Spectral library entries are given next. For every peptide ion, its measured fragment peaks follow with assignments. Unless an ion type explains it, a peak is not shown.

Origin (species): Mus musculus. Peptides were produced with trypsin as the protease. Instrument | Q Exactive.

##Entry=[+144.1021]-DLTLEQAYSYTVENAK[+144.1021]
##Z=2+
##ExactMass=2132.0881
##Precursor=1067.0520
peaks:
- 136.075,181 imm. Y
- 145.108,156 tag ion
- 260.135,699 b(1)
- 291.213,461 y(1)
- 345.224,136 a(2)
- 362.250,602 y(2)
- 373.221,491 b(2)
- 456.257,999 b(3)-H2O
- 474.266,473 b(3)
- 476.294,502 y(3)
- 559.356,144 a(4)
- 569.343,129 b(4)-H2O
- 587.351,295 b(4)
- 605.337,498 y(4)
- 704.411,249 y(5)
- 716.397,398 b(5)
- 805.455,211 y(6)
- 844.452,378 b(6)
- 915.489,142 b(7)
//
Confidence: near certain